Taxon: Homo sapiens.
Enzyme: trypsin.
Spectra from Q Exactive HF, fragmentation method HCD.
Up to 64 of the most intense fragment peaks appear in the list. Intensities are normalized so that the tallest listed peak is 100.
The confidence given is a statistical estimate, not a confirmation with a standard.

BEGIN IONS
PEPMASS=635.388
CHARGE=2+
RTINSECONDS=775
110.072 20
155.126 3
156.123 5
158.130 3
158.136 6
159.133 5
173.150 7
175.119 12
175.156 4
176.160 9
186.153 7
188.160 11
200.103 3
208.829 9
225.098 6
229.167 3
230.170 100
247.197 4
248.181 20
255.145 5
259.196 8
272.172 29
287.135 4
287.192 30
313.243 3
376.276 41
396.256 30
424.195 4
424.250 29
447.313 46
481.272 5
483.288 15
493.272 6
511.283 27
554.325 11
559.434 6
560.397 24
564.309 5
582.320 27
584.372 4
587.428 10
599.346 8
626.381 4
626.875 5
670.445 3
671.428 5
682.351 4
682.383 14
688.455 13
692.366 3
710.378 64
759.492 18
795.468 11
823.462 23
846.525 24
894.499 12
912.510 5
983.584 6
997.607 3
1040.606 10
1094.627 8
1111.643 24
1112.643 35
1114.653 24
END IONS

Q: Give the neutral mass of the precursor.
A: Neutral mass: 1268.761 Da; formula: (m/z − 1.00728) × 2.

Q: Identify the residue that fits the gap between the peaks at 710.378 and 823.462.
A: Observed difference: 113.084. Matching residue: leucine or isoleucine (L/I). Residue mass: 113.084.

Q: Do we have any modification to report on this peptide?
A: Yes, as follows: a TMT 6/10/11-plex tag on the N-terminus and a TMT 6/10/11-plex tag on K8.

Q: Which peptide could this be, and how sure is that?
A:
  [TMT6plex]-GHSAQIAK[TMT6plex] 0.99

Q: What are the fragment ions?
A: 230.17 is tag ion, 710.38 is b5, 447.31 is y2, 376.28 is y1, 396.26 is a2, 287.19 is b1, 424.25 is b2, 511.28 is b3, 582.32 is b4, 560.40 is y3, 846.53 is y6, 823.46 is b6, 110.07 is imm. H, 759.49 is y5, 483.29 is a3, 682.38 is a5, 688.46 is y4, 894.50 is b7, 795.47 is a6, 554.33 is a4, 259.20 is a1, 493.27 is b3-H2O, 225.10 is int HS, 983.58 is y7, 626.88 is p-NH3(2+), 671.43 is y4-NH3, 564.31 is b4-H2O, 424.20 is int HSAQ, 287.14 is int SAQ, 626.38 is p-H2O(2+), 692.37 is b5-H2O, 670.45 is y4-H2O, 200.10 is int AQ

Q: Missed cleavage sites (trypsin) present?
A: Missed sites: 0.

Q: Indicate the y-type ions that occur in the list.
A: y1, y2, y3, y4, y5, y6 and y7.